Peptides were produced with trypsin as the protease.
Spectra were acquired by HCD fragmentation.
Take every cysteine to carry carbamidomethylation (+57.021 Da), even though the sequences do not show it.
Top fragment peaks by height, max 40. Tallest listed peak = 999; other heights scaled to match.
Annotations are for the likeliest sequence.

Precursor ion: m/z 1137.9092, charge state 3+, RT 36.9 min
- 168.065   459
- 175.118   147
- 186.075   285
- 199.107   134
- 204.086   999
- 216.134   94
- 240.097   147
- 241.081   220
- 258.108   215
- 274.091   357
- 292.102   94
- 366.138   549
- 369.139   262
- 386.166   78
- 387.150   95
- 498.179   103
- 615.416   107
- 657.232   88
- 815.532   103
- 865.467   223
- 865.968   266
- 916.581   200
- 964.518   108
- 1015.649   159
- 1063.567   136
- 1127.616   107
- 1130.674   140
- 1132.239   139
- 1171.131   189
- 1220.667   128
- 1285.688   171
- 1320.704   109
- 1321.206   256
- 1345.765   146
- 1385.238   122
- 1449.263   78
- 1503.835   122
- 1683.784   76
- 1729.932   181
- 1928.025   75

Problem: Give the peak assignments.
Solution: 175.118 y1 +R, 615.416 y5, 815.532 y7 +TV, 916.581 y8 +T, 1015.649 y9 +V, 1130.674 y10 +D, 1345.765 y12 +SQ, 1503.835 y14 +GT, 1729.932 y16 +PE, 865.467 y16^2, 1928.025 y18 +PT, 964.518 y18^2, 1063.567 y20^2 +PT, 1127.616 y21^2 +K, 1171.131 y22^2 +S, 1220.667 y23^2 +V, 1320.704 y25^2 +AE, 387.150 b3 +EEQ, 241.081 b2-H2O, 369.139 b3-H2O, 498.179 b4-H2O, 1132.239 p-NH3^3, 199.107 int(PT), 216.134 int(SK), 240.097 int(EQ-H2O), 258.108 int(EQ), 386.166 int(QEQ), 865.968 y16^2 M+1, 1321.206 y25^2 M+1

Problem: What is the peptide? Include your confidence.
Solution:
#1 EEQEQQAEVSKPTPTPEGTSQDVTTVTLLLR, 98%

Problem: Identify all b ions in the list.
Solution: b3.